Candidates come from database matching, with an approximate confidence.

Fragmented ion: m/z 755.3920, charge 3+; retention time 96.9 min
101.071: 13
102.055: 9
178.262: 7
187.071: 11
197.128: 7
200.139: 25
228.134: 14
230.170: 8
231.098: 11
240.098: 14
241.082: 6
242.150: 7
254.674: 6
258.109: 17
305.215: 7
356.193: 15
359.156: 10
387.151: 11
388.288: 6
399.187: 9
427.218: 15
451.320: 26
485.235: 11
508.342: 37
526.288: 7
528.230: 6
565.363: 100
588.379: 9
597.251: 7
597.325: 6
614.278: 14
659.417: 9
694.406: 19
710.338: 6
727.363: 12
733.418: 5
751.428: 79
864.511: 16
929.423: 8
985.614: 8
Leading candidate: NLQEEISDLTEQLGEGGK(+304.21) (confidence 99%)
Formula: C89[13C]7H159N23[15N]2O37 | Explained intensity: 83% | Bonds covered: 12 of 17 | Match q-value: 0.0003 | Protein match: Myosin-6 (Myh6, Q02566) | Taxon: Mus musculus
Annotated peaks:
- 451.320: y1 +K(+304.21)
- 508.342: y2 +G
- 254.674: y2²⁺
- 565.363: y3 +G
- 694.406: y4 +E
- 751.428: y5 +G
- 864.511: y6 +L
- 228.134: b2 +NL
- 356.193: b3 +Q
- 485.235: b4 +E
- 614.278: b5 +E
- 727.363: b6 +I
- 929.423: b8 +SD
- 733.418: y5-H2O
- 597.251: b5-NH3
- 710.338: b6-NH3
- 200.139: a2
- 187.071: int. GE
- 231.098: int. TE
- 240.098: int. QE-H2O
- 242.150: int. LQ
- 258.109: int. QE
- 359.156: int. TEQ
- 387.151: int. QEE
- 101.071: immonium Q
- 102.055: immonium E
- 305.215: whole tag

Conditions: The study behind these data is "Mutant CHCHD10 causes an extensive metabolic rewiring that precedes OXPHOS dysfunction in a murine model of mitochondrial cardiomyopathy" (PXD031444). Sample from Mus musculus. Conditions of this sample: material: heart. The peptides result from digestion with trypsin. Instrument used: Orbitrap Fusion Lumos. Fragmentation used: HCD.